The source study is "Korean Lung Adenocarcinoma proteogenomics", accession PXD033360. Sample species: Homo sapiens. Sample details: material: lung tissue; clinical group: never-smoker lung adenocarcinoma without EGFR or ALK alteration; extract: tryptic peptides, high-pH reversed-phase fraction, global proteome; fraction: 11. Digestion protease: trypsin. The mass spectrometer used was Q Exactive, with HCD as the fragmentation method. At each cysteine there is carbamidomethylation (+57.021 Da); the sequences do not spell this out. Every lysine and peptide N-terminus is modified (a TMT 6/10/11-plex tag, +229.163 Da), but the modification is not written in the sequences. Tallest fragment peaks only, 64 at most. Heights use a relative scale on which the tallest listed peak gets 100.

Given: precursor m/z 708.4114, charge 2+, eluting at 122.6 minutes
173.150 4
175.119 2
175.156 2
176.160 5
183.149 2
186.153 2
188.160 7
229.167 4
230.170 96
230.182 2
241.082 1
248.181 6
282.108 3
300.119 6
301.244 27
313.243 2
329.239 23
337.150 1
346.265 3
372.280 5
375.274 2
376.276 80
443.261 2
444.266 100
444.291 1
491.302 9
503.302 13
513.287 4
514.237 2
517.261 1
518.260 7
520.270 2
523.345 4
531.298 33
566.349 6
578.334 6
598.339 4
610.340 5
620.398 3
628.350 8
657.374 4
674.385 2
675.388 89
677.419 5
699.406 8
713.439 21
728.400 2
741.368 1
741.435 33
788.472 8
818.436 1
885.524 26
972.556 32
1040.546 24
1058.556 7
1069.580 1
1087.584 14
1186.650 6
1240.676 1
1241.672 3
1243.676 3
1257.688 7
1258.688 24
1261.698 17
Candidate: VDSPLPSDK - 99%
Chemical formula: C57[13C]8H108N12[15N]2O20; Monoisotopic mass: 1414.8073 Da; Share of listed intensity explained: 81%; Cleavages seen: 8 of 8; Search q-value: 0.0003; Protein: Transmembrane protein 115 (TMEM115, Q12893); Location: 318-326
Peak assignments:
b2	444.266
cleaved tag	230.170
y4	675.388
y1	376.276
b3	531.298
b5	741.435
y7	972.556
a1	301.244
y6	885.524
b8	1040.546
b1	329.239
a5	713.439
y8	1087.584
a3	503.302
y2	491.302
precursor-18^2+	699.406
y5	788.472
b4	628.350
y3	578.334
int(DSP)	300.119
b4-18	610.340
y4-18	657.374
b3-18	513.287
int(DSP-18)	282.108
y6^2+	443.261
y8-18	1069.580